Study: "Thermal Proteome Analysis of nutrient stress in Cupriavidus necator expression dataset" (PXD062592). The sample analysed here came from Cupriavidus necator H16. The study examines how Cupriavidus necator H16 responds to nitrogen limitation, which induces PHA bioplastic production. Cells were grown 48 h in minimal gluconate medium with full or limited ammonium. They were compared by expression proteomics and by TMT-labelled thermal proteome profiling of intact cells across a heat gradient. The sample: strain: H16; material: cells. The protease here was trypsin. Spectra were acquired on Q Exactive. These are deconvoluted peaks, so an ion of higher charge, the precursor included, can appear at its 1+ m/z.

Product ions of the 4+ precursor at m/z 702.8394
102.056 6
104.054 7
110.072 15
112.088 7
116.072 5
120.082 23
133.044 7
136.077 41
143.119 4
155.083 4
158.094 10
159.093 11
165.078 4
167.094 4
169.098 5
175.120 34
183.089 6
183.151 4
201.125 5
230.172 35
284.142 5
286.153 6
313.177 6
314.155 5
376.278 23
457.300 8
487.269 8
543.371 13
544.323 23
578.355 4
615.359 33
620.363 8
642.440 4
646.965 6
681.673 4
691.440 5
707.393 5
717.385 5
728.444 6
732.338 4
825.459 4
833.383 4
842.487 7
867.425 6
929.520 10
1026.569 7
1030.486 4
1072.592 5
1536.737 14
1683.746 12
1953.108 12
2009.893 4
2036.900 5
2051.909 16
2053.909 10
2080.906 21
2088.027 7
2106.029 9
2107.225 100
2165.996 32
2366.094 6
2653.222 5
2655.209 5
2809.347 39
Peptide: [TMT6plex]-GLGYSC[Carbamidomethyl]YIEAC[Carbamidomethyl]GLAPSNIAGALGAR, carrying a calcium ion in place of two protons (+37.947 Da) at an undetermined site (highly likely, 90%)
From protein: Aerobic-type carbon monoxide dehydrogenase homolog, large subunit (coxL1, Q0KEI3); Location: 458-482; Species: Cupriavidus necator; Precursor neutral mass: 2807.328 Da
Labelled peaks:
102.056 6 unassigned
104.054 7 unassigned
110.072 15 unassigned
112.088 7 imm R-NH3
116.072 5 unassigned
120.082 23 unassigned
133.044 7 imm C(cam)
136.077 41 imm Y
143.119 4 unassigned
155.083 4 unassigned
158.094 10 y1-NH3
159.093 11 unassigned
165.078 4 unassigned
167.094 4 unassigned
169.098 5 unassigned
175.120 34 y1
183.089 6 unassigned
183.151 4 unassigned
201.125 5 unassigned
230.172 35 tag ion
284.142 5 unassigned
286.153 6 y3-NH3
313.177 6 unassigned
314.155 5 unassigned
376.278 23 unassigned
457.300 8 b3
487.269 8 unassigned
543.371 13 unassigned
544.323 23 y6
578.355 4 unassigned
615.359 33 y7
620.363 8 b4
642.440 4 unassigned
646.965 6 unassigned
681.673 4 unassigned
691.440 5 unassigned
707.393 5 b5
717.385 5 unassigned
728.444 6 y8
732.338 4 unassigned
825.459 4 y9-NH3
833.383 4 y17++
842.487 7 y9
867.425 6 b6
929.520 10 y10
1026.569 7 y11
1030.486 4 b7
1072.592 5 unassigned
1536.737 14 unassigned
1683.746 12 unassigned
1953.108 12 unassigned
2009.893 4 unassigned
2036.900 5 unassigned
2051.909 16 unassigned
2053.909 10 unassigned
2080.906 21 b17
2088.027 7 unassigned
2106.029 9 unassigned
2107.225 100 unassigned
2165.996 32 unassigned
2366.094 6 unassigned
2653.222 5 unassigned
2655.209 5 unassigned
2809.347 39 unassigned